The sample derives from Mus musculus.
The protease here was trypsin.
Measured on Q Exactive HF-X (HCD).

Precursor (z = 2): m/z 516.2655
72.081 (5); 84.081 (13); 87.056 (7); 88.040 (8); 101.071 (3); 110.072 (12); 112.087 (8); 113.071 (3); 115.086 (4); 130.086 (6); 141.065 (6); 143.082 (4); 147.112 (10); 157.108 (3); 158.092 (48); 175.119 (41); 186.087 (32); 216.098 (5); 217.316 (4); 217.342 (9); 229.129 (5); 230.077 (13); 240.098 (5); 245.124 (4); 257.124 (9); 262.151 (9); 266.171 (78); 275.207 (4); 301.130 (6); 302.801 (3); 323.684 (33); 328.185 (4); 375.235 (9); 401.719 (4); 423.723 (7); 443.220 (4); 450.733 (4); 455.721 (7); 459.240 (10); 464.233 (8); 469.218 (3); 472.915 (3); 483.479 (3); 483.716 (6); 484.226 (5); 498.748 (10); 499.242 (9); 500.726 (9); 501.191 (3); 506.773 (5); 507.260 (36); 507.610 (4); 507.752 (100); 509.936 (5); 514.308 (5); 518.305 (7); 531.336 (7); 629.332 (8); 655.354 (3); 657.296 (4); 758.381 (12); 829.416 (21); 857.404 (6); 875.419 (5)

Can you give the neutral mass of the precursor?
1030.516 Da [(m/z − 1.00728) × 2].

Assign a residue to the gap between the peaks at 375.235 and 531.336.
With a residue mass of 156.101, arginine (R) matches the gap of 156.101.

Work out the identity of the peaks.
87.056 (a1), 88.040 (immonium D), 112.087 (immonium R-NH3), 115.086 (int AA-CO), 143.082 (int AA), 157.108 (y1-H2O), 158.092 (a2), 175.119 (y1), 186.087 (b2), 229.129 (a3), 240.098 (b3-NH3), 245.124 (y2-NH3), 257.124 (b3), 262.151 (y2), 266.171 (y4^2+), 323.684 (y5^2+), 375.235 (y3), 423.723 (y7^2+), 450.733 (y8-NH3^2+), 459.240 (y8^2+), 501.191 (b5), 507.260 (precursor-H2O^2+), 507.752 (precursor-NH3^2+), 514.308 (y4-NH3), 531.336 (y4), 629.332 (y5-NH3), 657.296 (b6), 758.381 (y6-NH3), 829.416 (y7-NH3), 857.404 (b8)

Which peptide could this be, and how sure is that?
1) NAAEDRISR, 99%

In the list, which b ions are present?
b2, b3, b5, b6 and b8.

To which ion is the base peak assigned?
The peak at m/z 507.752 is assigned to precursor-NH3^2+, which represents the whole peptide after loss of ammonia.

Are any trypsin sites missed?
missed=1; after R6.